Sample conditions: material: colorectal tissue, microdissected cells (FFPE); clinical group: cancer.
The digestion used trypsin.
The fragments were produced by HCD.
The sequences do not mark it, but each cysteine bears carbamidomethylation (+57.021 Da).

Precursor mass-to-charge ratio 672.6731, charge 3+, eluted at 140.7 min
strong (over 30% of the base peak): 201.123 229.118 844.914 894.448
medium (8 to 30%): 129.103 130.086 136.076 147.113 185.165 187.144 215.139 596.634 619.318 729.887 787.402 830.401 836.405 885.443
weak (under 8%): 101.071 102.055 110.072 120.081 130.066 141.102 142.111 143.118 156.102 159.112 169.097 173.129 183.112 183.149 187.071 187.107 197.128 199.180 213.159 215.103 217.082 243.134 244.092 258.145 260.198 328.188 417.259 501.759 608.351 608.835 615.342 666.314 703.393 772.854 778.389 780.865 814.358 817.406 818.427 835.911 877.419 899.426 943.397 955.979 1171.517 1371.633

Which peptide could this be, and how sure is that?
DIVDDNEVRDLISDRNK (high)

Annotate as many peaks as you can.
201.12	a2
894.45	y15++
844.91	y14++
229.12	b2
787.40	y13++
729.89	y12++
147.11	y1
185.17	int(IV-CO)
129.10	y1-H2O
885.44	y15-H2O++
130.09	y1-NH3
596.63	y15+++
619.32	y5
836.41	y14-NH3++
608.35	y10++
835.91	y14-H2O++
102.06	imm. E
417.26	y3
213.16	int(IV)
187.11	int(VD-CO)
778.39	y13-H2O++
215.10	int(VD)
328.19	b3
244.09	int(NE)
1171.52	b10